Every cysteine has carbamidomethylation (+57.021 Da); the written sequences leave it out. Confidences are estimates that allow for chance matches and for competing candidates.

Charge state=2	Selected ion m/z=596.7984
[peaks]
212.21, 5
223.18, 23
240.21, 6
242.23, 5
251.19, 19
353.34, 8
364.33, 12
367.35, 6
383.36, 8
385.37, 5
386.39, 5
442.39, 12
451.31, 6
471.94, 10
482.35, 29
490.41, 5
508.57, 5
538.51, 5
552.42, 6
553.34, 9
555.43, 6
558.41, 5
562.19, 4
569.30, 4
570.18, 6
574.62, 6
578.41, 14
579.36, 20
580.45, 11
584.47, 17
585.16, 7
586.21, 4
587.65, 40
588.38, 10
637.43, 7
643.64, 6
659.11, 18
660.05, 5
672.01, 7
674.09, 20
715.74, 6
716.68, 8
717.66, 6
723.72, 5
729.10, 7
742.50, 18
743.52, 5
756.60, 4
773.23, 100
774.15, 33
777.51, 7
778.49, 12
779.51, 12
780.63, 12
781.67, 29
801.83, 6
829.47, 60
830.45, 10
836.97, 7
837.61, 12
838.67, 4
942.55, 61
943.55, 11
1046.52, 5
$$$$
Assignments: {"y3 +GYK": 367.35, "y4 +D": 482.35, "y6 +FL": 742.50, "y7 +S": 829.47, "y8 +L": 942.55, "y8^2": 471.94, "y9^2 +Y": 553.34, "b2 +SY": 251.19, "b3 +L": 364.33, "b4 +S": 451.31, "b9": 1046.52, "y5-NH3": 578.41, "a2": 223.18, "precursor-H2O^2": 587.65, "y6 iso1": 743.52, "y7 iso1": 830.45, "y8 iso1": 943.55}
Assignment: SYLSFLDGYK
Confidence: 0.99
PTMs: none | Molecular formula: C57H81N11O17 | Explained intensity: 40% | Bonds covered: 7 of 9 | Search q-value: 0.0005 | Observed mass: 1191.582 Da

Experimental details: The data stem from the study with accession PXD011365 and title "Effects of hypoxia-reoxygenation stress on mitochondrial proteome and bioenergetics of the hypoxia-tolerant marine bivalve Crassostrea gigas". Species of origin: Magallana gigas. The sample: material: gill mitochondria; extract: phosphoprotein-enriched mitochondrial proteins. Proteins were cut into peptides with trypsin. The fragment scans are low resolution (about ±0.5 m/z).